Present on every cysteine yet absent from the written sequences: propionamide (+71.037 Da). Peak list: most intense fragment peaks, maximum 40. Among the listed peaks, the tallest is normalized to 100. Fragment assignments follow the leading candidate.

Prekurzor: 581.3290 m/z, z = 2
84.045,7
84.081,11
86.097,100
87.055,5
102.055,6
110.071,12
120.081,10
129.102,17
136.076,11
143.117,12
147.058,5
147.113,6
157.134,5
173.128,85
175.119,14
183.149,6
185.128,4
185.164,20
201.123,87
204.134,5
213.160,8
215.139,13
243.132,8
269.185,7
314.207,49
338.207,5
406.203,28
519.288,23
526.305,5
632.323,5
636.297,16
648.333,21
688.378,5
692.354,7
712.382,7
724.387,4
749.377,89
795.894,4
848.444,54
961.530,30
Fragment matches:
* 175.12 = y1 +R
* 406.20 = y4 +GSS
* 519.29 = y5 +L
* 648.33 = y6 +E
* 749.38 = y7 +T
* 848.44 = y8 +V
* 961.53 = y9 +L
* 201.12 = b2 +SL
* 314.21 = b3 +L
* 173.13 = a2
* 185.16 = int LV-CO
* 213.16 = int LV
* 215.14 = int EL-CO
* 243.13 = int EL
* 84.05 = E-H2O immonium
* 86.10 = L/I immonium
* 102.06 = E immonium
Peptide: SLLVTELGSSR
Reliability: 0.99
Runners-up: none close
PTMs: none | Molecular formula: C49H88N14O18 | Theoretical neutral mass: 1160.6401 Da | Precursor error: +2.9 ppm | Bond coverage: 7 of 10 | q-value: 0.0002 | Protein match: Inositol monophosphatase 1 (IMPA1, P29218) | Taxon: Homo sapiens | Measured neutral mass: 1160.643 Da | Order taken from the database: S1-L2, G8-S10

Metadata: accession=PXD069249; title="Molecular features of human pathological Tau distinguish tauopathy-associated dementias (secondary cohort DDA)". Organism(s): Homo sapiens. Sample details: material: brain tissue, Brodmann area 39; extract: sarkosyl-insoluble fraction; clinical group: progressive supranuclear palsy. The proteins had been digested by trypsin. Peptides were fragmented with HCD and the spectra were recorded on Q Exactive HF.